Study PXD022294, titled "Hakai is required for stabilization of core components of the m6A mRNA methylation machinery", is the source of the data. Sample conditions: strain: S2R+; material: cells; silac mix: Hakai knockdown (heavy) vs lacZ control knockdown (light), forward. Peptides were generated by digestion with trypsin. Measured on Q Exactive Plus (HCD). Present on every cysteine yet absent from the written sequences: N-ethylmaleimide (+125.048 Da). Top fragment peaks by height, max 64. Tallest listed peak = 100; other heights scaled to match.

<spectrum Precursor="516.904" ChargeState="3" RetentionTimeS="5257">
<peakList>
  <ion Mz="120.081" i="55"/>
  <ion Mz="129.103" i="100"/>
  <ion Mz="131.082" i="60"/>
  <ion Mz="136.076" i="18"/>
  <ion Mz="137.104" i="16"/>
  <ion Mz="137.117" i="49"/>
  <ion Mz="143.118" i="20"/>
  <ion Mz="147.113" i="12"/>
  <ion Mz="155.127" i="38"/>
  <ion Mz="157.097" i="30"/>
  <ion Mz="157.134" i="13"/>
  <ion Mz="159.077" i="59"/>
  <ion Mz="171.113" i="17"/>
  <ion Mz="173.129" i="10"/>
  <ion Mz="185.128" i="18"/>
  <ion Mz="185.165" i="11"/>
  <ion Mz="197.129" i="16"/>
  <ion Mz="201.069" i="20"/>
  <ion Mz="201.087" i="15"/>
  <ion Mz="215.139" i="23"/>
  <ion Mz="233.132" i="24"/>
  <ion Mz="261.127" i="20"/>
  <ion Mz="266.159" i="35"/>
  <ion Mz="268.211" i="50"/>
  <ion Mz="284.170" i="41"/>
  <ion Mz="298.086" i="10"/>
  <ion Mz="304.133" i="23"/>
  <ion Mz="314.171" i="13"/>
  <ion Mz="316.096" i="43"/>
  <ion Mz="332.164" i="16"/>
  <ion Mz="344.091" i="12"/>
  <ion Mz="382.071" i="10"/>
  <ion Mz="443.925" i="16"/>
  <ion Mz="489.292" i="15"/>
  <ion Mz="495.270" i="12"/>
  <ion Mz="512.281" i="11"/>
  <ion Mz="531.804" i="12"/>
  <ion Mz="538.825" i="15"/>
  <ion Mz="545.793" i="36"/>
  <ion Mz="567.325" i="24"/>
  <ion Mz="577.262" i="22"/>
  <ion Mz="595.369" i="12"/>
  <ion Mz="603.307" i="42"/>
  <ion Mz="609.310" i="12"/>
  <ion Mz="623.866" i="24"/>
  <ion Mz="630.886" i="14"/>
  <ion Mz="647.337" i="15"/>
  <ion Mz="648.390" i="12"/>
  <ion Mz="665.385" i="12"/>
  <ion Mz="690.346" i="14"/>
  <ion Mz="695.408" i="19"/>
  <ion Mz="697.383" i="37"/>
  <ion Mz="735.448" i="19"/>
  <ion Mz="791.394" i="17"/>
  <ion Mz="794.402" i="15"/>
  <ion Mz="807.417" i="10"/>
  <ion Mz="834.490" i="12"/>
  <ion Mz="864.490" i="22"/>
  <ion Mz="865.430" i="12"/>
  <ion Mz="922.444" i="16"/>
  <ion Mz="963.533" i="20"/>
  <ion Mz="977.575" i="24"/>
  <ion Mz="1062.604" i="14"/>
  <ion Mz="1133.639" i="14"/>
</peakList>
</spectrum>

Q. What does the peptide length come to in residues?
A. Residues: 11.

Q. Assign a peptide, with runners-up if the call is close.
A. DCDTCIK[Label:13C(6)15N(2)]LDEK[Label:13C(6)15N(2)]
Reliability: very high, 99%

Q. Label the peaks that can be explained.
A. 137.117 = y1-H2O; 316.096 = a2; 603.307 = y9++; 284.170 = y2; 155.127 = y1; 545.793 = y8++; 266.159 = y2-H2O; 344.091 = b2; 648.390 = y5; 495.270 = y7++; 512.281 = y4

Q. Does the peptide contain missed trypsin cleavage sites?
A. Count: 0.

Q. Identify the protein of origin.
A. Stress-induced-phosphoprotein 1 (Stip1, Q9VPN5), residues 366 to 376.